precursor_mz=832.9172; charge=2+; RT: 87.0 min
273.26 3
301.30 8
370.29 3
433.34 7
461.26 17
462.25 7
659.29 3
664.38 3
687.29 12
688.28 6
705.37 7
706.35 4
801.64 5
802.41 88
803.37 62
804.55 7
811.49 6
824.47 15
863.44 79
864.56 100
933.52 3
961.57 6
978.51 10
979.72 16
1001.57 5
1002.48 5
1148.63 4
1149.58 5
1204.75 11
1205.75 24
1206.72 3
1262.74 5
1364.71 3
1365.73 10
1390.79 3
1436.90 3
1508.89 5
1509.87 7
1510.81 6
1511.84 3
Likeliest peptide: [TMT6plex]-AC[Carbamidomethyl]PEN[Deamidated]GAAFLQTR
Confidence in the match: 0.99
Modifications: a TMT 6/10/11-plex tag on the N-terminus, carbamidomethylation on C2 and deamidation on N5 | Matched intensity: 47% | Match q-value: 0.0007 | Species: Paratrimastix pyriformis | Order not fixed by the main ion series: P3-E4, G6-A8, L10-R13
Explained peaks:
- a1, 273.26
- b1, 301.30
- a2, 433.34
- b2, 461.26
- b2 isotope, 462.25
- a4, 659.29
- y5, 664.38
- b4, 687.29
- b4 isotope, 688.28
- b5, 802.41
- y8, 863.44
- y9-NH3, 961.57
- y9, 978.51
- b8, 1001.57
- b9, 1148.63
- y11, 1204.75
- y12, 1364.71

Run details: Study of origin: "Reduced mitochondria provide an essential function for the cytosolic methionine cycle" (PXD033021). The sample analysed here came from Paratrimastix pyriformis. Experimental condition: material: cells; tmt channels: differential centrifugation subcellular fractions (LOPIT). Protein digestion was performed with trypsin. MS instrument: Orbitrap Fusion | fragmentation: CID. Fragment tolerance: 0.5 m/z.